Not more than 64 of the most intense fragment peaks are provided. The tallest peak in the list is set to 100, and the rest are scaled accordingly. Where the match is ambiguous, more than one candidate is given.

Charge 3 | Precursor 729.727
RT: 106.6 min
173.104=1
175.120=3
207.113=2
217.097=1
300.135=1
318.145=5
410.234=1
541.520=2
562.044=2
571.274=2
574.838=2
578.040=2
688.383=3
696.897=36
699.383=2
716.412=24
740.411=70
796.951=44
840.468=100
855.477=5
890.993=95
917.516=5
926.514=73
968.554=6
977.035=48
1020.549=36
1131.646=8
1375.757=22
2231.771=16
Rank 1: FSTATSLSPFYLRPPSFLR (0.99)
Mods: none; Cleavages seen: 11 of 18; Protein match: Alpha-crystallin B chain (Cryab, P23927); Organism: Mus musculus
Peaks accounted for: y14^2+ 840.468 | y15^2+ 890.993 | y16^2+ 926.514 | y12^2+ 740.411 | y17^2+ 977.035 | y13^2+ 796.951 | y11^2+ 696.897 | y18^2+ 1020.549 | y6 716.412 | y11-NH3 1375.757 | y9-NH3 1131.646 | y7-NH3 855.477 | y16-H2O^2+ 917.516 | b3-H2O 318.145 | y11-NH3^2+ 688.383 | y1 175.120 | y6-NH3 699.383 | y9^2+ 574.838 | a2 207.113 | b2-H2O 217.097

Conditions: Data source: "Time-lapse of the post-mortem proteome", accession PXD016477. Source organism: Mus musculus. Sample conditions: strain: CBB6F1; material: mandible (dentary); genotype: wild type; treatment: post-mortem at 21 °C; time: 24 h post-mortem. Proteins were proteolysed with trypsin. The experiment used Q Exactive as its mass spectrometer.